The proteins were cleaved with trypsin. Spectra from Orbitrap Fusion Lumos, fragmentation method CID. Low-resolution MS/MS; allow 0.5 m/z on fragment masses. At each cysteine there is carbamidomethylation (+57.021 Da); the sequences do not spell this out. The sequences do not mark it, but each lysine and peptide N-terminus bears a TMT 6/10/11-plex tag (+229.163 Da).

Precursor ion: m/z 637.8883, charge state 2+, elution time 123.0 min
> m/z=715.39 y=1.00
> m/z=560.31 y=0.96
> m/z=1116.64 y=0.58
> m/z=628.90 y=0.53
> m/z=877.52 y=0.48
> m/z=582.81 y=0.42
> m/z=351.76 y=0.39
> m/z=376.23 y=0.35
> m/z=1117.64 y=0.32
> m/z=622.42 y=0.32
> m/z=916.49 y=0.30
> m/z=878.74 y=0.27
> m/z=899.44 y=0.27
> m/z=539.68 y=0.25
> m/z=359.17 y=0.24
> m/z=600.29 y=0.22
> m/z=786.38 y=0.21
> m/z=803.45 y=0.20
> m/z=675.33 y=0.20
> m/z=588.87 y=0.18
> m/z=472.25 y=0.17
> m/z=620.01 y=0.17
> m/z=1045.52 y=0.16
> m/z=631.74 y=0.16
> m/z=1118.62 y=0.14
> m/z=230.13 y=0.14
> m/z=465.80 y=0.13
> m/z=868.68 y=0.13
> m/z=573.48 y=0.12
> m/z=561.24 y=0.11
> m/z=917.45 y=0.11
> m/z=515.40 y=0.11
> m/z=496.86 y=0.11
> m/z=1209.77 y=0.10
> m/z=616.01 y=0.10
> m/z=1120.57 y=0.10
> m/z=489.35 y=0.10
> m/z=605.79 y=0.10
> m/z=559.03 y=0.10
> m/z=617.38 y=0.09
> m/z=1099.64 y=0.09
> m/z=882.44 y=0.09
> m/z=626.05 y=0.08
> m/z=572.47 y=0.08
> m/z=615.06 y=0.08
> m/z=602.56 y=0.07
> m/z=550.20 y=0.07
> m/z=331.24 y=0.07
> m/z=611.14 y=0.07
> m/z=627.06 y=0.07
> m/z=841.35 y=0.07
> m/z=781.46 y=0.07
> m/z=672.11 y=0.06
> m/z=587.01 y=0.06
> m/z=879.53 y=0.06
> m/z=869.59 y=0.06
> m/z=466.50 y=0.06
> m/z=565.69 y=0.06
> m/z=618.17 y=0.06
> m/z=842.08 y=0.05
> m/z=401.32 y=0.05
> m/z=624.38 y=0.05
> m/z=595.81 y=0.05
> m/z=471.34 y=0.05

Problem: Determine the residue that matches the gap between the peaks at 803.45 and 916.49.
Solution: A difference of 113.04 is observed; it matches leucine or isoleucine (L/I), residue mass 113.08.

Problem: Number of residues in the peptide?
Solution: 7 amino acid residues.

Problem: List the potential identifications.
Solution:
1. ELQDALK 0.99

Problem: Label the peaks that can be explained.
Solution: a1 at 331.24, b1 at 359.17, y1 at 376.23, y2-18 at 471.34, b2 at 472.25, y2 at 489.35, y3 at 560.31, y3+i at 561.24, b3 at 600.29, p-18(2+) at 628.90, y4 at 675.33, b4 at 715.39, b5 at 786.38, y5 at 803.45, b6-17 at 882.44, b6 at 899.44, y6 at 916.49, y6+i at 917.45

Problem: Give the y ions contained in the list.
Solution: y1, y2, y3, y4, y5 and y6.

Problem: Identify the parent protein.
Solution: FAST kinase domain-containing protein 4 (Tbrg4, Q5M9G9), residues 493 to 499.

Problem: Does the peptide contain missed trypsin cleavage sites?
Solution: No missed cleavages.